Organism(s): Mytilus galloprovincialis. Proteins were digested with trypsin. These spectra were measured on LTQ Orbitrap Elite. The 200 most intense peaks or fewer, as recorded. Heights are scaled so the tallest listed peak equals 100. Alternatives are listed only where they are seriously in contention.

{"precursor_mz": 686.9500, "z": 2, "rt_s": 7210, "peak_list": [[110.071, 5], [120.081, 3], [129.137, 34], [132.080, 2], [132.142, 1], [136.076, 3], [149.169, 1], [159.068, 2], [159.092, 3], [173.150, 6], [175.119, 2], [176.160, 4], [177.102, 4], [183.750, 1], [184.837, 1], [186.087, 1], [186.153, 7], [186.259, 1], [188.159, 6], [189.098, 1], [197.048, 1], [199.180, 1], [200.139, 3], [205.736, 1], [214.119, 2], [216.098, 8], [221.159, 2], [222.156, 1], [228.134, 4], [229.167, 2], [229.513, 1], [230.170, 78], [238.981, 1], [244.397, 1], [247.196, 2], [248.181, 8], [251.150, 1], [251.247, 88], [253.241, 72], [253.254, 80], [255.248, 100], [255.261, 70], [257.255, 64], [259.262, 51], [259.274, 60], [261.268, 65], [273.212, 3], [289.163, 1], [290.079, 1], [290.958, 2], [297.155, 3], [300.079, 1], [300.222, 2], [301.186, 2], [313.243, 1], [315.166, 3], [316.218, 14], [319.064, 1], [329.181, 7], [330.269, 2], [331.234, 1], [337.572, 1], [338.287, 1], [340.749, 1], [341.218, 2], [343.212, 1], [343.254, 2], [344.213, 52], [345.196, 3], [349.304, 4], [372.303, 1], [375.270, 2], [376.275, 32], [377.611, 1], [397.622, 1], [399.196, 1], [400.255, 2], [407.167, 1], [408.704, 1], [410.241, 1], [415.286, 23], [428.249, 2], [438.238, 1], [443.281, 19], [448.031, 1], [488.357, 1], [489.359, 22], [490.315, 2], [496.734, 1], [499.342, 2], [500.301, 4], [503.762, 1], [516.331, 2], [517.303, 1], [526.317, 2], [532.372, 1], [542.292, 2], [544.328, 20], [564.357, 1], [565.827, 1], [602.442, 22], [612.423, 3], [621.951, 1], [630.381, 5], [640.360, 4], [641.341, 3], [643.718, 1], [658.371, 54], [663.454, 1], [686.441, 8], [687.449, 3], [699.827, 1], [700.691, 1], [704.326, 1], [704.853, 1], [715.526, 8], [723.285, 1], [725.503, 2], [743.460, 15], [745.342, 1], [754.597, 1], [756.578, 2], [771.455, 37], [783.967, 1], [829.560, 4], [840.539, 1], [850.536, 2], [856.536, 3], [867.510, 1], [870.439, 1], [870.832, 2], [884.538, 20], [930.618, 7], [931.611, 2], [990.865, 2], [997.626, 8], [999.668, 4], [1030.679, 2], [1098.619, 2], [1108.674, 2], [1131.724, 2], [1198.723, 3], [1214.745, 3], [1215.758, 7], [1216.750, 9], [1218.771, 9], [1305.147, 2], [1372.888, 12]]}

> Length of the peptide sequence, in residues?
Number of residues: 8.

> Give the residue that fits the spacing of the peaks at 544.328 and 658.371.
Peak-to-peak difference 114.043; matches asparagine (N), residue mass 114.043.

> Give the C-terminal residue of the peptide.
Lysine, K.

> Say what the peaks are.
230.170 [whole tag], 658.371 [b4], 344.213 [b1], 771.455 [b5], 129.137 [reporter ion], 376.275 [y1], 415.286 [y5^2], 489.359 [y2], 602.442 [y3], 544.328 [b3], 884.538 [b6], 443.281 [b2], 743.460 [a5], 316.218 [a1], 1372.888 [prec], 997.626 [b7], 715.526 [y4], 329.181 [int TNI], 930.618 [y6], 640.360 [b4-H2O], 315.166 [int VTN], 641.341 [b4-NH3], 297.155 [int VTN-H2O], 526.317 [b3-H2O], 516.331 [a3], 428.249 [int VTNI], 341.218 [int NIL], 867.510 [b6-NH3]

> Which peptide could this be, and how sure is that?
(tmt)-NVTNILIK(tmt)
Match confidence: firm, 99%
Other candidates: none

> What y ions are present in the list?
y1, y2, y3, y4, y5 and y6.

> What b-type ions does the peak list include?
b1, b2, b3, b4, b5, b6 and b7.